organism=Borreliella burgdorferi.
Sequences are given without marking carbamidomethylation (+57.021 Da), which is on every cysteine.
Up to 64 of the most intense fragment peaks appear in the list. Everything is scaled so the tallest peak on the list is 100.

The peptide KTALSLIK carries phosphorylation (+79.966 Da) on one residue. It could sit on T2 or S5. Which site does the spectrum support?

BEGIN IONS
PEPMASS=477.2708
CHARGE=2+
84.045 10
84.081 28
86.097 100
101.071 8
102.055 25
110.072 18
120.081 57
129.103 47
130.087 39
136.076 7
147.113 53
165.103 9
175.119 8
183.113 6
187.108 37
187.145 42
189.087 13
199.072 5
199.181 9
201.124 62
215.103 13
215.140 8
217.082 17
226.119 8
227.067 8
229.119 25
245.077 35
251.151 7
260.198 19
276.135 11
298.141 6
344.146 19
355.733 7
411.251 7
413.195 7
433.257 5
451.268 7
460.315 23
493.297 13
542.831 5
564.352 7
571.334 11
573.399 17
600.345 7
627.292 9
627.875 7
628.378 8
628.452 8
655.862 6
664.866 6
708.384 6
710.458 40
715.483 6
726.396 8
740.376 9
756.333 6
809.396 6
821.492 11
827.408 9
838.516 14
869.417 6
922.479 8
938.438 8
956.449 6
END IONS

So it is T2: KT(+79.97)ALSLIK. The site that agrees with y4 at 460.315 and y5 at 573.399 is T2 and not S5.

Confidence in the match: very high
Assignments: y1 147.113, y2 260.198, y4 460.315, y5 573.399, y1-H2O 129.103, y1-NH3 130.087, immonium K-NH3 84.081, immonium L/I 86.097